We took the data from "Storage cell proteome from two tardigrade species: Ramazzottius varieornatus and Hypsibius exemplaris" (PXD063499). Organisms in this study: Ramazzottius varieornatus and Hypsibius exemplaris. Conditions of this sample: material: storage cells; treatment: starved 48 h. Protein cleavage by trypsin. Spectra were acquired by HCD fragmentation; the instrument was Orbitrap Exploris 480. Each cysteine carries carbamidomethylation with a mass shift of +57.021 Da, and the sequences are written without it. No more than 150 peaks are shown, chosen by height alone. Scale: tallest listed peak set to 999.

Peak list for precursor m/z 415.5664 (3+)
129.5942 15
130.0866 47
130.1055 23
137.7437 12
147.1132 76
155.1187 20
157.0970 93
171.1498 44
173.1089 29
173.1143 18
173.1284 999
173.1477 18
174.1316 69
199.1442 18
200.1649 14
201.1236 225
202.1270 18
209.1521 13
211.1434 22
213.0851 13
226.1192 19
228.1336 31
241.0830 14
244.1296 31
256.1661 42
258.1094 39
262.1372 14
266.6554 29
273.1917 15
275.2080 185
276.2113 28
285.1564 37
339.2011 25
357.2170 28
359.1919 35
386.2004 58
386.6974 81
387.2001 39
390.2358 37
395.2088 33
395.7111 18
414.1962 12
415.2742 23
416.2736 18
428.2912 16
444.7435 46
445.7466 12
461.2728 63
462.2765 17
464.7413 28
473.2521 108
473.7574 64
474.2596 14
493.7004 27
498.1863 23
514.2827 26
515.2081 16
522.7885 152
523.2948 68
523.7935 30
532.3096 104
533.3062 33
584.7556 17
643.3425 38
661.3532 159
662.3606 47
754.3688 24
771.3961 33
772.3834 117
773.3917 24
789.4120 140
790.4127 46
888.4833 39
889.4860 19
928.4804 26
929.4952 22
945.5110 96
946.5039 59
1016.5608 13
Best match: TVVGVQEAADKK
Match confidence: 99%
PTMs: none; Molecular formula: C53H93N15O19; Calculated mass: 1243.6772 Da; Precursor mass error: +0.1 ppm; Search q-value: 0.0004; Protein match: Large ribosomal subunit protein eL28 (BV898_18454, A0A9X6NHS2); Stretches of unproven order: T1-V2
Identified fragments: 129.59 -> y2-NH3^2 | 130.09 -> y1-NH3 | 147.11 -> y1 | 157.10 -> internal VG | 171.15 -> internal VV-CO | 173.13 -> a2 | 174.13 -> a2+i | 199.14 -> internal VV | 201.12 -> b2 | 202.13 -> b2+i | 228.13 -> internal VQ | 244.13 -> internal DK | 256.17 -> internal VVG | 258.11 -> internal QE | 266.66 -> y5^2 | 275.21 -> y2 | 276.21 -> y2+i | 285.16 -> internal GVQ | 339.20 -> b4-H2O | 357.22 -> b4 | 386.20 -> y7-H2O^2 | 386.70 -> y7-NH3^2 | 387.20 -> y7-NH3^2+i | 390.24 -> y3 | 395.21 -> y7^2 | 395.71 -> y7^2+i | 414.20 -> internal GVQE | 444.74 -> y8^2 | 461.27 -> y4 | 462.28 -> y4+i | 464.74 -> y9-NH3^2 | 473.25 -> y9^2 | 473.76 -> y9^2+i | 474.26 -> y9^2+2i | 522.79 -> y10^2 | 523.29 -> y10^2+i | 523.79 -> y10^2+2i | 532.31 -> y5 | 643.34 -> y6-H2O | 661.35 -> y6 | 662.36 -> y6+i | 771.40 -> y7-H2O | 772.38 -> y7-NH3 | 773.39 -> y7-NH3+i | 789.41 -> y7 | 790.41 -> y7+i | 888.48 -> y8 | 889.49 -> y8+i | 928.48 -> y9-NH3